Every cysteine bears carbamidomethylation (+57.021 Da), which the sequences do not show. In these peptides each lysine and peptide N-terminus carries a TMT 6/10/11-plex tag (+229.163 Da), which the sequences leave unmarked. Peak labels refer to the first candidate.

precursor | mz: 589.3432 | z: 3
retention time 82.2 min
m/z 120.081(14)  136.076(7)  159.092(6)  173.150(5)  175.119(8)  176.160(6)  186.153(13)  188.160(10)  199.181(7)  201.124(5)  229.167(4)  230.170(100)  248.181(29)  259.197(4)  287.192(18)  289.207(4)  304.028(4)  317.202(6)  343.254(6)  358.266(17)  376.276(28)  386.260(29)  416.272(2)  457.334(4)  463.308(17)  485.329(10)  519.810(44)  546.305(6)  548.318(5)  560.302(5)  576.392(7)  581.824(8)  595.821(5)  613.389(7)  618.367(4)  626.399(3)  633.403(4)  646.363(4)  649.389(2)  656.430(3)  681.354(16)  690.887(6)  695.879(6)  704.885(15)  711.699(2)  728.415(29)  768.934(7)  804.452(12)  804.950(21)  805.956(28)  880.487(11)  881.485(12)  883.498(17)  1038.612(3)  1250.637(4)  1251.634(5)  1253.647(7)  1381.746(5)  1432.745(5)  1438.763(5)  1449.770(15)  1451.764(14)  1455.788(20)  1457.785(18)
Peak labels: -
Putative peptide: unidentified

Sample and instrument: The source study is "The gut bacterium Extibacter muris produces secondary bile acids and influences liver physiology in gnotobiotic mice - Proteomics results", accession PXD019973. Species of origin: Mus musculus. Recorded for this sample: material: liver. Proteolytic enzyme: trypsin. Note that the instrument was Q Exactive HF.